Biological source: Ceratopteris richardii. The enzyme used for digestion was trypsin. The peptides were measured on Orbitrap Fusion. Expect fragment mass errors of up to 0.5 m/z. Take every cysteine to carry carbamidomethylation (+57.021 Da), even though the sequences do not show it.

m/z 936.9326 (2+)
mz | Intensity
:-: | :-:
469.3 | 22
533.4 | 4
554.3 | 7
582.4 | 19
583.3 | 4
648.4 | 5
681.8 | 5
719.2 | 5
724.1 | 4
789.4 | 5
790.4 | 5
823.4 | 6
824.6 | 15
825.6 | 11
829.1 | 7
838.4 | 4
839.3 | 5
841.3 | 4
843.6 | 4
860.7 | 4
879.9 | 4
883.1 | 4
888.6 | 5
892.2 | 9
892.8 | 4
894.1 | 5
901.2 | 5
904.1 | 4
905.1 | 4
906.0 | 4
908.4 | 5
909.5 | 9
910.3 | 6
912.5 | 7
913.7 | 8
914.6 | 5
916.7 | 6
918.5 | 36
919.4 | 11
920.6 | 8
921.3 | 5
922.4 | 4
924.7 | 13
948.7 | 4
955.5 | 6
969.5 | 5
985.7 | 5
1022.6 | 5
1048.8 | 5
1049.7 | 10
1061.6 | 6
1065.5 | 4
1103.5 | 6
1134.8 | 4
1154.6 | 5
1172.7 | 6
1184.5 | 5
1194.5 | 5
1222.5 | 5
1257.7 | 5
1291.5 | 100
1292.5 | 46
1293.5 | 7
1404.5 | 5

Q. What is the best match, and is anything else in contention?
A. {"PIEEIPEFGAAADGDADR": 0.99}

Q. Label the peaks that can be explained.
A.
469.3	b4
554.3	a5
582.4	b5
583.3	b5 M+1
648.4	y6
719.2	y7
918.5	y10
919.4	y10 M+1
955.5	b8
1154.6	b11
1194.5	y12
1291.5	y13
1292.5	y13 M+1

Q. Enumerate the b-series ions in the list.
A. b4, b5, b8 and b11.

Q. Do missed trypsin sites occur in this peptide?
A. Zero missed sites.

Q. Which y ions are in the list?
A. y6, y7, y10, y12 and y13.

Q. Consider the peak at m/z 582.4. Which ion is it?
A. Peak m/z 582.4 -> b5: the first 5 residues (PIEEI), charge 1+.